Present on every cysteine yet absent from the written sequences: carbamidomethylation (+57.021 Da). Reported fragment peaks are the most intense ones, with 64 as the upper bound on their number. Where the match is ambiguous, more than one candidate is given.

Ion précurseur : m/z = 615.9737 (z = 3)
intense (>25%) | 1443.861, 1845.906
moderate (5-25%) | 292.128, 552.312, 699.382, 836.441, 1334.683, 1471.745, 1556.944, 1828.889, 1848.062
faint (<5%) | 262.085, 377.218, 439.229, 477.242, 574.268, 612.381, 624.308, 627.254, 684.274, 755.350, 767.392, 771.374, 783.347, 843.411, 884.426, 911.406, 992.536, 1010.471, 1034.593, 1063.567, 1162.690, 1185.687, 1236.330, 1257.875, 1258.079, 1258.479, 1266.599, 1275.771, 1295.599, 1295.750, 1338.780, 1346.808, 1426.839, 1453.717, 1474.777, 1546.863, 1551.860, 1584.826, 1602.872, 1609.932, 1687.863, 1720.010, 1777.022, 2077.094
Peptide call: CTIHDGVAGVHFIYTR
Estimated confidence: very strong
Precursor mass error: +0.0 ppm
Explained intensity: 36%
Bond coverage: 12 of 15
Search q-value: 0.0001
Protein match: Heterogeneous nuclear ribonucleoprotein F (Hnrnpf, Q9Z2X1)
Protein positions: 34-49
Measured neutral mass: 1844.899 Da
Termini: one end was not made by the enzyme
Peak annotations:
* 262.085 = b2
* 439.229 = y3
* 552.312 = y4
* 574.268 = b11²⁺
* 627.254 = b5
* 684.274 = b6
* 699.382 = y5
* 755.350 = a7
* 783.347 = b7
* 836.441 = y6
* 911.406 = b9
* 992.536 = y8
* 1010.471 = b10
* 1063.567 = y9
* 1334.683 = y12
* 1471.745 = y13
* 1584.826 = y14
* 1845.906 = precursor

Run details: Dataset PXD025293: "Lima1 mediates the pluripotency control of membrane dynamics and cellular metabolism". The sample under study is from Mus musculus. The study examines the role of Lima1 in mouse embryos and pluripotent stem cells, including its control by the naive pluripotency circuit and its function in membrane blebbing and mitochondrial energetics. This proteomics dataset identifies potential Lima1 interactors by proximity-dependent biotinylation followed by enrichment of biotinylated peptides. The sample: treatment: proximity-dependent biotinylation of Lima1 interactors; extract: anti-biotin antibody enrichment of biotinylated peptides. Digest: trypsin. Note that the instrument was timsTOF Pro. Where isotope peaks gave a fragment's charge, it was converted to its singly charged m/z.